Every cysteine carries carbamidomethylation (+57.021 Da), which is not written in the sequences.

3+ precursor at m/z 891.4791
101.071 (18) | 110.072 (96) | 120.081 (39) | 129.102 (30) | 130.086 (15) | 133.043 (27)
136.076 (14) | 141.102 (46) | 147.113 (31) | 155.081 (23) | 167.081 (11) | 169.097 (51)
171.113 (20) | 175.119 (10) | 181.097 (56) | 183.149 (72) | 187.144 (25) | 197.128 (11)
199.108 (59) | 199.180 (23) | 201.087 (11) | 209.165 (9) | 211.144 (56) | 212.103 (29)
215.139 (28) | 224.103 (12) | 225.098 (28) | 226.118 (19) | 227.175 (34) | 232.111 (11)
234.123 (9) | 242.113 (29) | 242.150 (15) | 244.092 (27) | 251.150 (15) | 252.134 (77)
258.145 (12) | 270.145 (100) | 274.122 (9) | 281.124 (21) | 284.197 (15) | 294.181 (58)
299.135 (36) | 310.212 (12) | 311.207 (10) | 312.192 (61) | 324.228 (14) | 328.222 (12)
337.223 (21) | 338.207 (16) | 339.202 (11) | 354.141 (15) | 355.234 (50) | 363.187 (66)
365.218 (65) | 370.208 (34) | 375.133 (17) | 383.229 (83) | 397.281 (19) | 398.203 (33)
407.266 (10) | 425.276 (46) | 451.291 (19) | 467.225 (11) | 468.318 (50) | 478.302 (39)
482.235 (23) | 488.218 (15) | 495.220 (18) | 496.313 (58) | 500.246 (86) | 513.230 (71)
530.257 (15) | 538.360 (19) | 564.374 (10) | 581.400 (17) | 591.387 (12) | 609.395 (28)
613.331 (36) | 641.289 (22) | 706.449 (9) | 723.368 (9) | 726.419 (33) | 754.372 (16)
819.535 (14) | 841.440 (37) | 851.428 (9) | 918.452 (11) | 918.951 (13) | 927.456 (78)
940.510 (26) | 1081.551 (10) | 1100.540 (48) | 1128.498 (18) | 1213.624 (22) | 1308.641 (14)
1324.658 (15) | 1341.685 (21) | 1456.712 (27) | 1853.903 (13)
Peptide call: APTIILPLPGSGVDQLCVDILHSEK
Reliability: 99%
Molecular formula: C119H198N30O37S | Share of listed intensity explained: 83% | Bond coverage: 18 of 24 | Species: Rattus norvegicus | Measured neutral mass: 2671.415 Da | Order taken from the database: A1-P2, P9-V13, S23-E24
Marked peaks: 270.145 b_3+ | 110.072 imm. H | 500.246 y_4+ | 383.229 b_4+ | 927.456 y_17++ | 252.134 b_3-H2O+ | 183.149 int LP-CO | 513.230 int PGSGVD | 363.187 y_3+ | 365.218 b_4-H2O+ | 312.192 int PTI | 199.108 int PT | 496.313 b_5+ | 294.181 int PTI-H2O | 181.097 int PT-H2O | 211.144 int LP | 169.097 b_2+ | 355.234 a_4+ | 468.318 a_5+ | 1100.540 y_9+ | 425.276 int PTII | 141.102 a_2+ | 478.302 b_5-H2O+ | 841.440 y_7+ | 299.135 int PGSG | 613.331 y_5+ | 227.175 int II | 398.203 int PGSGV | 726.419 y_6+ | 147.113 y_1+ | 129.102 y_1-H2O+ | 242.113 y_4-NH3++ | 215.139 int TI | 609.395 b_6+ | 225.098 int HS | 133.043 imm. C(cam) | 244.092 int DQ | 1456.712 y_12+ | 940.510 y_8+ | 187.144 int TI-CO | 155.081 int PG | 482.235 y_4-H2O+ | 199.180 int II-CO | 1213.624 y_10+ | 1341.685 y_11+ | 171.113 int PT-CO | 538.360 int PTIIL | 101.071 imm. Q | 375.133 int CVD | 581.400 a_6+ | 130.086 y_1-NH3+ | 242.150 a_3+ | 1324.658 y_11-NH3+ | 251.150 int LH | 354.141 int HSE | 488.218 int LCVD | 819.535 b_8+ | 324.228 int ILP | 918.951 y_17-NH3++ | 1853.903 y_17+ | 310.212 int TII-H2O | 591.387 b_6-H2O+ | 258.145 y_2-H2O+ | 328.222 int TII | 197.128 int TI-H2O | 467.225 int LHSE | 918.452 y_17-H2O++ | 274.122 int LC | 706.449 b_7+

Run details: Sampled organism(s): Rattus norvegicus. Experimental condition: method: nanoLC-MS/MS, data-dependent acquisition, label-free. The sample was digested using trypsin.